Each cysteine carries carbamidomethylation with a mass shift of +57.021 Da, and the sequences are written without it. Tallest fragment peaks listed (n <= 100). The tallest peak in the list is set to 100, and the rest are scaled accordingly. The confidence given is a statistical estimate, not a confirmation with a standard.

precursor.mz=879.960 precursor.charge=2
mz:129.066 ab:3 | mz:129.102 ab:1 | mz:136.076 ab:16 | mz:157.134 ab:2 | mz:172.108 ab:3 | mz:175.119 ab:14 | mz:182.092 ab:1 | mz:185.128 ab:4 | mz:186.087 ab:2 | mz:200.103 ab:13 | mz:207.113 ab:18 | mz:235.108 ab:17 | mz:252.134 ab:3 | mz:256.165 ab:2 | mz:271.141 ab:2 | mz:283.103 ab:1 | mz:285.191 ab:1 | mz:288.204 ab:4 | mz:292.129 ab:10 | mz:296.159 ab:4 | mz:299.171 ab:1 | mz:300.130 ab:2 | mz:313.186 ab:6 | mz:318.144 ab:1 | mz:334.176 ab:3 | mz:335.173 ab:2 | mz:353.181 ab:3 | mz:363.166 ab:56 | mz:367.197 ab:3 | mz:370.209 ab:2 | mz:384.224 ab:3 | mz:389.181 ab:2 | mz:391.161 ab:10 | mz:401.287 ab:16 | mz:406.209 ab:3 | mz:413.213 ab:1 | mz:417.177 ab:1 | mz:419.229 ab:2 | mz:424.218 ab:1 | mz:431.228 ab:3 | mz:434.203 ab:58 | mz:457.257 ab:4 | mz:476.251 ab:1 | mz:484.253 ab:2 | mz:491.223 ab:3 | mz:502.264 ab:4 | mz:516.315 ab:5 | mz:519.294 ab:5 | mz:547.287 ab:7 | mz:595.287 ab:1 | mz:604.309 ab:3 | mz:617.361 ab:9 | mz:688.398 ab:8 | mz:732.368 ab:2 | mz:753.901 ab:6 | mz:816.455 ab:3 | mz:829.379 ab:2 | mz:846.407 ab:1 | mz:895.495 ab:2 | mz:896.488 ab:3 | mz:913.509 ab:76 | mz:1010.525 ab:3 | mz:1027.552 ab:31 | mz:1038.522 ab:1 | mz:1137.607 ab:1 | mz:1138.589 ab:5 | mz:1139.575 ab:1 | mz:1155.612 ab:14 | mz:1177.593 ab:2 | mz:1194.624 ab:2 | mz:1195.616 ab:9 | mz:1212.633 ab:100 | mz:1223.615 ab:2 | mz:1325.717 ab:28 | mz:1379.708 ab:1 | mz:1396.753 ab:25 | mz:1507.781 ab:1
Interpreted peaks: 175.12 -> y1 | 288.20 -> y2 | 401.29 -> y3 | 516.32 -> y4 | 617.36 -> y5 | 688.40 -> y6 | 816.46 -> y7 | 913.51 -> y8 | 457.26 -> y8++ | 1027.55 -> y9 | 1155.61 -> y10 | 1212.63 -> y11 | 1325.72 -> y12 | 1396.75 -> y13 | 235.11 -> b2 | 363.17 -> b3 | 434.20 -> b4 | 547.29 -> b5 | 604.31 -> b6 | 732.37 -> b7 | 846.41 -> b8 | 895.50 -> y8-H2O | 896.49 -> y8-NH3 | 1010.53 -> y9-NH3 | 1137.61 -> y10-H2O | 1138.59 -> y10-NH3 | 1194.62 -> y11-H2O | 1195.62 -> y11-NH3 | 1507.78 -> y14-NH3 | 753.90 -> y14-H2O++ | 417.18 -> b4-NH3 | 829.38 -> b8-NH3 | 207.11 -> a2 | 335.17 -> a3 | 406.21 -> a4 | 519.29 -> a5 | 157.13 -> internal AI-CO | 172.11 -> internal QA-CO | 185.13 -> internal AI | 186.09 -> internal GQ | 200.10 -> internal QA | 292.13 -> internal YQ | 299.17 -> internal IGQ | 300.13 -> internal GQN | 313.19 -> internal QAI | 370.21 -> internal QAIG | 413.21 -> internal IGQN | 476.25 -> internal YQAI | 136.08 -> immonium Y
Ranking:
* AYQAIGQNPQATDLIR (0.99)
Calculated mass: 1757.9060 Da; Matched intensity: 90%; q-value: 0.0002; Taxon: Caulobacter vibrioides; Precursor neutral mass: 1757.905 Da; Cleavage: one end was not made by the enzyme

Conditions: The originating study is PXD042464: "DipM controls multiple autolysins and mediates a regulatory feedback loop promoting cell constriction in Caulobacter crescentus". Species sampled: Caulobacter vibrioides. Experimental condition: strain: NA1000 derivative; material: cells; extract: anti-FLAG co-immunoprecipitation after formaldehyde crosslinking. Proteolysis was carried out with trypsin. Spectra were acquired by HCD fragmentation; the instrument was Q Exactive Plus.